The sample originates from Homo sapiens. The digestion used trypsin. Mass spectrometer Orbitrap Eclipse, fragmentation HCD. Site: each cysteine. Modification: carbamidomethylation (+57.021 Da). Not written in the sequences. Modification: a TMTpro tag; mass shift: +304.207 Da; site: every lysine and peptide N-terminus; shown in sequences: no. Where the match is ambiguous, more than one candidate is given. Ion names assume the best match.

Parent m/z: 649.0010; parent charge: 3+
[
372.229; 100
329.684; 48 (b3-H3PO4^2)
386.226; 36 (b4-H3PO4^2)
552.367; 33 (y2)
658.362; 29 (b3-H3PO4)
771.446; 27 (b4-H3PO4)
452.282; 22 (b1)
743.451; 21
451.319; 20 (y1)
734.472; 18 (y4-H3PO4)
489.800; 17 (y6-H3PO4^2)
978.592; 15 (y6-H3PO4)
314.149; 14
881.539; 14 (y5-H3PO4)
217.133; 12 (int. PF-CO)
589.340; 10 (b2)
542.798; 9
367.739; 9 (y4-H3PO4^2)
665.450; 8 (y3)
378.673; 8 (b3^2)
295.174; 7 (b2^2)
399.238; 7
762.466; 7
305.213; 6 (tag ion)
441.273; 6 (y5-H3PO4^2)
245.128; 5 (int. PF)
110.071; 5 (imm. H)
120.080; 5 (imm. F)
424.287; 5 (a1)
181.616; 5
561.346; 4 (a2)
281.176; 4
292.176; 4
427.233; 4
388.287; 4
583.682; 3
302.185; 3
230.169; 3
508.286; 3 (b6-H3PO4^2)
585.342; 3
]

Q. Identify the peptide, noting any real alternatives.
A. FHS[Phospho]LPFS[Phospho]LTK, near certain, 99%

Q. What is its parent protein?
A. Ubiquitin carboxyl-terminal hydrolase CYLD (CYLD, Q9NQC7), residues 416 to 425.

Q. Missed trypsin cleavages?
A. No missed cleavages.